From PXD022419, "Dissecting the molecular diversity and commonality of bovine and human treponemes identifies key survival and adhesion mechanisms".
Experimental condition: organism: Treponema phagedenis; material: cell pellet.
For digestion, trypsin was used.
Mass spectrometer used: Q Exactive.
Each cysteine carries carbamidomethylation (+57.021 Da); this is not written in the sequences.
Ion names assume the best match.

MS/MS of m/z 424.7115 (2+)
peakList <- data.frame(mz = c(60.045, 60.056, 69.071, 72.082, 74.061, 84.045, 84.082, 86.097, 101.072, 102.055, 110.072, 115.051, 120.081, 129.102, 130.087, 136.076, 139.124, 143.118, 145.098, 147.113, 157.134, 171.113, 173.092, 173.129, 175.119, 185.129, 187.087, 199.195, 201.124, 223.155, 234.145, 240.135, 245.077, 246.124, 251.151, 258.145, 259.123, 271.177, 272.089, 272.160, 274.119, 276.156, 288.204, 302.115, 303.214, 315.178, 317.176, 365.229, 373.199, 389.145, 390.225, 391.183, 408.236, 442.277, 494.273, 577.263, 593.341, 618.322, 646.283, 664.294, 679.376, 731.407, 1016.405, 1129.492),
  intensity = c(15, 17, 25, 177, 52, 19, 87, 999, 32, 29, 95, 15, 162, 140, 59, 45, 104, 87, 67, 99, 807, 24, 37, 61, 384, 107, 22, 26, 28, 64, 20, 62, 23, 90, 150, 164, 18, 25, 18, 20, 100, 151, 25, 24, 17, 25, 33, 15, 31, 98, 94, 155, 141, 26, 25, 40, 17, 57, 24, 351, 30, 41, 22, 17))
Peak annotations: {"147.113": "y1+ +K", "276.156": "y2+ +E", "391.183": "y3+ +D", "577.263": "y4+ +W", "664.294": "y5+ +S", "185.129": "b2+ +AI", "272.160": "b3+ +S", "129.102": "y1-H2O+", "130.087": "y1-NH3+", "258.145": "y2-H2O+", "646.283": "y5-H2O+", "157.134": "a2+", "173.129": "int(IS-CO)", "201.124": "int(IS)", "245.077": "int(DE)", "246.124": "int(SW-CO)", "274.119": "int(SW)", "302.115": "int(WD)", "389.145": "int(SWD)", "60.045": "S immonium", "84.045": "E-H2O immonium", "84.082": "K-NH3 immonium", "86.097": "L/I immonium", "102.055": "E immonium"}
Proposed peptide: AISWDEK
Certainty: confident, 99%
Modified residues: none
Elemental formula: C38H57N9O13
Monoisotopic mass: 847.4076 Da
Explained intensity: 61%
Bond coverage: 5 of 6
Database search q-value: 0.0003
Neutral mass: 847.408 Da
Order taken from the database: A1-I2